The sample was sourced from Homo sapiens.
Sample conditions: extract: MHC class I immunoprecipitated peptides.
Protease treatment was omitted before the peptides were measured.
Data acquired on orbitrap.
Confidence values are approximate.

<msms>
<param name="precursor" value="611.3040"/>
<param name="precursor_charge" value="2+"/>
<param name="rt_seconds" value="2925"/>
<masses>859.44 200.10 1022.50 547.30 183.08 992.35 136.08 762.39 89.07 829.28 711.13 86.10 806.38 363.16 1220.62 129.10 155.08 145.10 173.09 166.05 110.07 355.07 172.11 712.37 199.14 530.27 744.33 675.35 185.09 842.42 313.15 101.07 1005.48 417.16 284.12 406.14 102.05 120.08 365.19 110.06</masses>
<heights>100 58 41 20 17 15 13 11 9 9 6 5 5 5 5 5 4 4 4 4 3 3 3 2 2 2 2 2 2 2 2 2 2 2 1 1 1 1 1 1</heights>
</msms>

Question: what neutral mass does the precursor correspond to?
1220.593 Da = 2 × (m/z − 1.00728).

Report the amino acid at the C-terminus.
Phenylalanine, i.e. F.

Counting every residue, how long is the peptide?
Its length is 10 residues.

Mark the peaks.
547.30 [y4+] | 675.35 [y5+] | 762.39 [y6+] | 859.44 [y7+] | 1022.50 [y8+] | 200.10 [b2+] | 363.16 [b3+] | 530.27 [y4-NH3+] | 842.42 [y7-NH3+] | 1005.48 [y8-NH3+] | 183.08 [b2-NH3+] | 172.11 [a2+] | 185.09 [int PS] | 313.15 [int PSQ] | 101.07 [immonium Q] | 120.08 [immonium F] | 136.08 [immonium Y]

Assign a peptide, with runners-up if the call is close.
AQYPSQPQRF (very high)